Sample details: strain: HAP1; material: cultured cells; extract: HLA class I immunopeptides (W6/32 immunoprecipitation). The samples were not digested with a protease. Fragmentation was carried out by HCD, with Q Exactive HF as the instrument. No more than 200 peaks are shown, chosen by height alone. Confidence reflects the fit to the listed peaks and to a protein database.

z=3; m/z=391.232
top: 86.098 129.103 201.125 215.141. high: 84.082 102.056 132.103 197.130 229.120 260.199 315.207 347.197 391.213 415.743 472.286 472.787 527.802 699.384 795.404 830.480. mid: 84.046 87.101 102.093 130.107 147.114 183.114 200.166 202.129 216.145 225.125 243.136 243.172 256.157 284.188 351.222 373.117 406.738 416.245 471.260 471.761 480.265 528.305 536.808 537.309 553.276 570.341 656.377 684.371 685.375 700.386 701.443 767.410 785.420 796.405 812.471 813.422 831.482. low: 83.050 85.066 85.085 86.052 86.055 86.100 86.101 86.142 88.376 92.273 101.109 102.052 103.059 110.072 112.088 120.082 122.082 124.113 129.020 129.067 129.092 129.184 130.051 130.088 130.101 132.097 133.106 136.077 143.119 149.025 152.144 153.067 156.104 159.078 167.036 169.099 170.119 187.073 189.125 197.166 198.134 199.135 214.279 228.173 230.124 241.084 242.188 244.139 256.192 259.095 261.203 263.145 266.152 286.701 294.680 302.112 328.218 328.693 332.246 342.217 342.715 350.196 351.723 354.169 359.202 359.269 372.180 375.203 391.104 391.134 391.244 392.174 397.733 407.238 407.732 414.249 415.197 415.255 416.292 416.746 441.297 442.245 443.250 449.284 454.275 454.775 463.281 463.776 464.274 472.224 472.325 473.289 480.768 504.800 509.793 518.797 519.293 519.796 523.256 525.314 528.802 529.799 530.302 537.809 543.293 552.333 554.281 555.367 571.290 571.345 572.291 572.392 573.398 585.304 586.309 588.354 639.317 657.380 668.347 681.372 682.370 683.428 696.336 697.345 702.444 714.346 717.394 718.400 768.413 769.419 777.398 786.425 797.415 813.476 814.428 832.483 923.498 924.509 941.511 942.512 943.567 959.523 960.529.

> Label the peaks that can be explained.
132.103 is y1 +L | 260.199 is y2 +K | 359.269 is y3 +V | 416.292 is y4 +G | 572.392 is y5 +R | 286.701 is y5++ | 701.443 is y6 +E | 351.222 is y6++ | 830.480 is y7 +E | 415.743 is y7++ | 943.567 is y8 +I | 472.286 is y8++ | 536.808 is y9++ +E | 229.120 is b2 +VE | 813.422 is b7 | 242.188 is y2-H2O | 243.172 is y2-NH3 | 555.367 is y5-NH3 | 683.428 is y6-H2O | 342.217 is y6-H2O++ | 812.471 is y7-H2O | 406.738 is y7-H2O++ | 463.281 is y8-H2O++ | 463.776 is y8-NH3++ | 527.802 is y9-H2O++ | 795.404 is b7-H2O | 201.125 is a2 | 785.420 is a7 | 215.141 is int(EI-CO) | 225.125 is int(EI-H2O) | 228.173 is int(VK) | 241.084 is int(EE-H2O) | 243.136 is int(EI) | 259.095 is int(EE) | 354.169 is int(EIE-H2O) | 372.180 is int(EIE) | 415.197 is int(EER) | 441.297 is int(RGVK) | 442.245 is int(ERGV) | 472.224 is int(EERG) | 84.046 is Imm-E-H2O | 84.082 is Imm-K-NH3 | 86.098 is Imm-L/I | 101.109 is Imm-K | 102.056 is Imm-E | 112.088 is Imm-R-NH3 | 85.085 is Imm-K-NH3 M+1 | 103.059 is Imm-E M+1 | 133.106 is y1 M+1 | 202.129 is a2 M+1 | 216.145 is int(EI-CO) M+1 | 230.124 is b2 M+1 | 244.139 is int(EI) M+1 | 261.203 is y2 M+1 | 342.715 is y6-H2O++ M+1 | 351.723 is y6++ M+1 | 407.238 is y7-H2O++ M+1 | 416.245 is y7++ M+1 | 416.746 is y7++ M+2 | 443.250 is int(ERGV) M+1 | 464.274 is y8-NH3++ M+1 | 472.787 is y8++ M+1 | 473.289 is y8++ M+2 | 528.305 is y9-H2O++ M+1 | 528.802 is y9-H2O++ M+2 | 537.309 is y9++ M+1 | 537.809 is y9++ M+2 | 573.398 is y5 M+1 | 702.444 is y6 M+1 | 786.425 is a7 M+1 | 796.405 is b7-H2O M+1 | 797.415 is b7-H2O M+2 | 813.476 is y7-H2O M+1 | 814.428 is b7 M+1 | 831.482 is y7 M+1 | 832.483 is y7 M+2

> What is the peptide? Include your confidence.
VEIEERGVKL (99%)

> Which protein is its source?
Septin-2 (SEPTIN2, Q15019), residues 86 to 95.

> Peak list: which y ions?
y1, y2, y3, y4, y5, y6, y7, y8 and y9.